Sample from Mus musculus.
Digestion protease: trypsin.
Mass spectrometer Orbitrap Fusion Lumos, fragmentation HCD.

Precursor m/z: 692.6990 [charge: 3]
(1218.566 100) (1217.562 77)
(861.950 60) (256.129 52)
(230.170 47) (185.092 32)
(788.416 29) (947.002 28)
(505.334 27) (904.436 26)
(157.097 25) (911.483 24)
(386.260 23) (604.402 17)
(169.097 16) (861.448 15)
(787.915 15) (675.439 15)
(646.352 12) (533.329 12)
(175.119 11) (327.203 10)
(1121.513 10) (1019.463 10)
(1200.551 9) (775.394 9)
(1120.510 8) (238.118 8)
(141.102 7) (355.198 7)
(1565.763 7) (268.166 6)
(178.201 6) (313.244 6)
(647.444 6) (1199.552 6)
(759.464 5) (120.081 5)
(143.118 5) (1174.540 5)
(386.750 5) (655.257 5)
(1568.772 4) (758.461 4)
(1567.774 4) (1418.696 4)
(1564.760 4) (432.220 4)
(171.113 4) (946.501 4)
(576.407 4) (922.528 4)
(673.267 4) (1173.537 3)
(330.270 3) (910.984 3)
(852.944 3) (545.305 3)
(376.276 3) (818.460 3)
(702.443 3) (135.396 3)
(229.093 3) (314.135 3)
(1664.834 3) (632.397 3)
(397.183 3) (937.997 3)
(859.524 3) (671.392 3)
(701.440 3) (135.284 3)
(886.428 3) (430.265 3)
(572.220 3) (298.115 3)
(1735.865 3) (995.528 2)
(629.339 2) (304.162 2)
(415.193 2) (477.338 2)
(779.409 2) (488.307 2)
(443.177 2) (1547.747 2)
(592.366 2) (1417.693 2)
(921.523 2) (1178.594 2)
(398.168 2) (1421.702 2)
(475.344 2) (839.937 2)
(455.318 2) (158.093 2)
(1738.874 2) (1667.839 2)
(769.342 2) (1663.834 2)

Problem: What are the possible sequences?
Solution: SPAVFK[TMT6plex]PTDEETIQER (high, 99%)

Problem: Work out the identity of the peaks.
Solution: 175.119 -> y1 +R, 304.162 -> y2 +E, 432.220 -> y3 +Q, 545.305 -> y4 +I, 646.352 -> y5 +T, 775.394 -> y6 +E, 904.436 -> y7 +E, 1019.463 -> y8 +D, 1120.510 -> y9 +T, 1217.562 -> y10 +P, 787.915 -> y11++ +K[TMT6plex], 861.448 -> y12++ +F, 910.984 -> y13++ +V, 946.501 -> y14++ +A, 185.092 -> b2 +SP, 256.129 -> b3 +A, 355.198 -> b4 +V, 859.524 -> b6 +FK[TMT6plex], 430.265 -> b6++, 158.093 -> y1-NH3, 415.193 -> y3-NH3, 886.428 -> y7-H2O, 1199.552 -> y10-H2O, 238.118 -> b3-H2O, 157.097 -> a2, 327.203 -> a4, 268.166 -> internal PAV, 314.135 -> internal PTD, 443.177 -> internal PTDE, 572.220 -> internal PTDEE, 604.402 -> internal VFK[TMT6plex], 671.392 -> internal K[TMT6plex]PTD, 673.267 -> internal PTDEET, 675.439 -> internal AVFK[TMT6plex], 120.081 -> imm F, 230.170 -> intact tag, 1121.513 -> y9 isotope, 1218.566 -> y10 isotope